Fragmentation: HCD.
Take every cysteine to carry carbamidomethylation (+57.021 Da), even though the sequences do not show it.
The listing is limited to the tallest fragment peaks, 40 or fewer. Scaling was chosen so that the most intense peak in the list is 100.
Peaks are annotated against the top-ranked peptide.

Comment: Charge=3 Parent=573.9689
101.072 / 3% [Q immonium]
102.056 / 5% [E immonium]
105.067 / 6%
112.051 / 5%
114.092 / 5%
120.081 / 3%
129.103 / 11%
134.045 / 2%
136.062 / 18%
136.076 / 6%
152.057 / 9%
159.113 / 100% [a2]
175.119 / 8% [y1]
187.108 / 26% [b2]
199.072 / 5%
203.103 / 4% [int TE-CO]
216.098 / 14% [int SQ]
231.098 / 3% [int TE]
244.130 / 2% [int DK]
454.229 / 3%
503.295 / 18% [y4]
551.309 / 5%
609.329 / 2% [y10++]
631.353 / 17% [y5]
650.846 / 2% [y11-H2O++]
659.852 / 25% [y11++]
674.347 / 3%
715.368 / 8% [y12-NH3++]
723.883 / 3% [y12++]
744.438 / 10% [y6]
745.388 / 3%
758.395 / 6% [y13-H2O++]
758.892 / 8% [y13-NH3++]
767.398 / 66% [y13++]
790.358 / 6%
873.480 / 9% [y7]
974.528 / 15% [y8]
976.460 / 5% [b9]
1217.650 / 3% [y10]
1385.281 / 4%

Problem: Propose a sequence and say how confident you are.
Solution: SVSQTDKTELQNTLR
Estimated confidence: near certain

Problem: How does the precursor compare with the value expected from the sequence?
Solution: Since the calculated m/z is 573.9672, the error works out to +2.9 ppm.

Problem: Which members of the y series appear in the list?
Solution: y1, y4, y5, y6, y7, y8, y10, y11, y12 and y13.

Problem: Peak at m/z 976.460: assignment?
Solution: mz=976.460; ion=b9; description=the first 9 residues (SVSQTDKTE), charge 1+

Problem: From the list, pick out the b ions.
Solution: b2 and b9.